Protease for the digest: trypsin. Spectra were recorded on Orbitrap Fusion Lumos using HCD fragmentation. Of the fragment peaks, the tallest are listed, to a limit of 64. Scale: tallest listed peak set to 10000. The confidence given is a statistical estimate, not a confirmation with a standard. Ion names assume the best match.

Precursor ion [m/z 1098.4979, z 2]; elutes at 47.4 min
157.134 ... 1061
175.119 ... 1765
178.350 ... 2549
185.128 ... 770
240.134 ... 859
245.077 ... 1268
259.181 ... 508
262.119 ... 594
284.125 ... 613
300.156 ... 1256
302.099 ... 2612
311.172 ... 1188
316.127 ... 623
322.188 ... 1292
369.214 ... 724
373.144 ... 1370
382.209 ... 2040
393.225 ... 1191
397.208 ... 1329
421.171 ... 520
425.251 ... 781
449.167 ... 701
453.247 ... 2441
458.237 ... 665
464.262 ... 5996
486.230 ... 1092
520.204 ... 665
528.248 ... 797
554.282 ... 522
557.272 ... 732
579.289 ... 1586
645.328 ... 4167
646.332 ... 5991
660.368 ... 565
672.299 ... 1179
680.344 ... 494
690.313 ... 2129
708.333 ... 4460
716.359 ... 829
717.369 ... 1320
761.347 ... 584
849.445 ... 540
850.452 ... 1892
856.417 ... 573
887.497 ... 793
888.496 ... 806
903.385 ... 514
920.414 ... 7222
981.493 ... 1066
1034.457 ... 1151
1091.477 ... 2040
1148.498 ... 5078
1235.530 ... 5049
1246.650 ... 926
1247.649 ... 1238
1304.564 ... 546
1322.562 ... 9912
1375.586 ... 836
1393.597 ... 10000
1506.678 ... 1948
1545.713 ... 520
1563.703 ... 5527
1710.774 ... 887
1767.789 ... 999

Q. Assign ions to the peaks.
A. 175.119 [y1 +R], 322.188 [y2 +F], 393.225 [y3 +A], 464.262 [y4 +A], 579.289 [y5 +D], 708.333 [y6 +E], 920.414 [y8 +PD], 1034.457 [y9 +N], 1091.477 [y10 +G], 1148.498 [y11 +G], 1235.530 [y12 +S], 1322.562 [y13 +S], 1393.597 [y14 +A], 1506.678 [y15 +L], 1563.703 [y16 +G], 1710.774 [y17 +F], 1767.789 [y18 +G], 185.128 [b2 +AI], 300.156 [b3 +D], 690.313 [b7], 903.385 [y8-NH3], 1375.586 [y14-H2O], 672.299 [b7-H2O], 856.417 [b9-H2O], 157.134 [a2], 245.077 [internal DE], 262.119 [internal GFG], 302.099 [internal DEG], 316.127 [internal SGGN], 449.167 [internal DEGF]

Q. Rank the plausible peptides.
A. AIDEGFGLASSGGNPDEDAAFR
Confidence: 99%

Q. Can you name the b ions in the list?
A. b2, b3 and b7.

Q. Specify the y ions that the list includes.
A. y1, y2, y3, y4, y5, y6, y8, y9, y10, y11, y12, y13, y14, y15, y16, y17 and y18.

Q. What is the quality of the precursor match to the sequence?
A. Calc. m/z 1098.4956, error +2.1 ppm.

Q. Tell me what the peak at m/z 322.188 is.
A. The signal at m/z 322.188 is annotated y2: the last 2 residues (FR), charge 1+.